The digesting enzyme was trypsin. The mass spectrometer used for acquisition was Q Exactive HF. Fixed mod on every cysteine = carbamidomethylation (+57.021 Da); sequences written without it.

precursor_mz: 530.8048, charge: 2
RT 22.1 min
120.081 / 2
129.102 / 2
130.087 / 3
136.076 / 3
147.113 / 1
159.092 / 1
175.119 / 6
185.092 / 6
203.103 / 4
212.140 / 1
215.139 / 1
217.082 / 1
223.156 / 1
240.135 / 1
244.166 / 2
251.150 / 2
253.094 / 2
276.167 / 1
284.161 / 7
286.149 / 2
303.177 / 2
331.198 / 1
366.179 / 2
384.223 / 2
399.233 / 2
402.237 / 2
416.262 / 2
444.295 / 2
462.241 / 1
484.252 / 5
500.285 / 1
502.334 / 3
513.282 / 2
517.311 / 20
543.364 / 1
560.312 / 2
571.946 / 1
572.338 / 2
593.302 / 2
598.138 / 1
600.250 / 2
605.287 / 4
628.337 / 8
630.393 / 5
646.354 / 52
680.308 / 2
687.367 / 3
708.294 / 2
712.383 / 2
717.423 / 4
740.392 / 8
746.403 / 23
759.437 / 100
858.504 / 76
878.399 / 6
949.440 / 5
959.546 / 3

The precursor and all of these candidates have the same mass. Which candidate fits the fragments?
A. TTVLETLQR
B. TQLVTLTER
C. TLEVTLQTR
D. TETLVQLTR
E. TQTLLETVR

Final answer: A, TTVLETLQR.

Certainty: near certain, 99%
Fragment matches: 175.119 (y1) | 303.177 (y2) | 416.262 (y3) | 517.311 (y4) | 646.354 (y5) | 759.437 (y6) | 858.504 (y7) | 959.546 (y8) | 203.103 (b2) | 286.149 (y2-17) | 399.233 (y3-17) | 500.285 (y4-17) | 628.337 (y5-18) | 185.092 (b2-18) | 284.161 (b3-18) | 215.139 (int. TL)
Further peaks fit a co-eluting peptide: HIPSTGFYDAVASPK, 3+, precursor 530.60. Ions: 147.113 (y1) | 244.166 (y2) | 251.150 (b2) | 331.198 (y3) | 402.237 (y4) | 572.338 (y6) | 593.302 (b6) | 687.367 (y7)